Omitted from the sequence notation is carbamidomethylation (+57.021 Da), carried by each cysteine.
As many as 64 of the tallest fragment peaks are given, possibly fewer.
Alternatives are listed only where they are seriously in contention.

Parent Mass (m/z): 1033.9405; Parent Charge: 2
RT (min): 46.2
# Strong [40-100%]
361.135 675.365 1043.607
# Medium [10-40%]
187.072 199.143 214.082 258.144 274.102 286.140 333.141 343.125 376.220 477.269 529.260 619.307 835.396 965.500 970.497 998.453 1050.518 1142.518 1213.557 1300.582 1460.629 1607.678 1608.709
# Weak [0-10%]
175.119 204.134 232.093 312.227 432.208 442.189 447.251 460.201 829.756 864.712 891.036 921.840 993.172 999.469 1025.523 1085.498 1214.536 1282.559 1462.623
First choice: SSGEVFCSAGSYCPTTTQK
P(correct): 0.99
Calculated monoisotopic mass: 2065.8721 Da; Precursor mass error: -2.7 ppm; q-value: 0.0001; Observed mass: 2065.866 Da
Identified fragments: 675.365 y6, 361.135 b4, 1142.518 y10, 835.396 y7, 1300.582 y12, 1213.557 y11, 187.072 int(GE), 477.269 y4, 214.082 b3-18, 376.220 y3, 274.102 int(SGE), 1607.678 y14, 1460.629 y13, 343.125 b4-18, 286.140 int(GEV), 333.141 a4, 258.144 y2-17, 998.453 y8, 529.260 int(PTTTQ), 460.201 b5, 442.189 b5-18, 1085.498 y9, 432.208 a5, 232.093 b3, 1282.559 y12-18

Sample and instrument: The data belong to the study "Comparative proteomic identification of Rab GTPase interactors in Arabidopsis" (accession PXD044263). Organism: Arabidopsis thaliana. Conditions of this sample: strain: Col-0; material: roots; treatment: naphthyl acetic acid; dose: 5 µM; time: 3 days after treatment (17 days growth); medium: 0.3x Murashige and Skoog, 1% sucrose, liquid; extract: anti-GFP co-immunoprecipitation of crosslinked microsomes. Digest: trypsin. Recorded on Q Exactive.